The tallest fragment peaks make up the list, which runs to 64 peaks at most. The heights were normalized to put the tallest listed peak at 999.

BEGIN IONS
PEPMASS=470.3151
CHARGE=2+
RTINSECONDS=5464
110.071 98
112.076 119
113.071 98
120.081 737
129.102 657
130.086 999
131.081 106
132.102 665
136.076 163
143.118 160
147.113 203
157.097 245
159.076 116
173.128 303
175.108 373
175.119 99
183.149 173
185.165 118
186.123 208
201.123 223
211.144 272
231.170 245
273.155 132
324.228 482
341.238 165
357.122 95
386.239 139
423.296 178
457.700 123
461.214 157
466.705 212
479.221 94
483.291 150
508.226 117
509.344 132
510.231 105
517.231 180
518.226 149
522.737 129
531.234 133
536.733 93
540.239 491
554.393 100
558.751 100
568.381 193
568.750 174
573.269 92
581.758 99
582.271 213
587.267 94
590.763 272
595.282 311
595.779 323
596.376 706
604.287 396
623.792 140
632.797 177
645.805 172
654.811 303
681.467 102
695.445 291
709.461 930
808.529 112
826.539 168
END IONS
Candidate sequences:
* ISGKPILVL [99%]
PTMs: none; Theoretical neutral mass: 938.6165 Da; Precursor mass error: -0.9 ppm; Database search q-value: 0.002; Protein's organism: Bos taurus; Termini: one end was not made by the enzyme; Residues the ladder does not order: G3-K4
Fragment matches:
132.102 → y1
231.170 → y2
554.393 → y5
826.539 → y8
201.123 → b2
386.239 → b4
483.291 → b5
596.376 → b6
709.461 → b7
808.529 → b8
173.128 → a2
568.381 → a6
681.467 → a7
273.155 → int SGK
324.228 → int PIL
423.296 → int PILV

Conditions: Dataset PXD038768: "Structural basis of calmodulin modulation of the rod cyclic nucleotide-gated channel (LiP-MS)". Taxon: Bos taurus. Experimental condition: material: rod outer segment membranes. Proteolysis: trypsin. The spectra come from Orbitrap Exploris 480, and fragmentation was by HCD.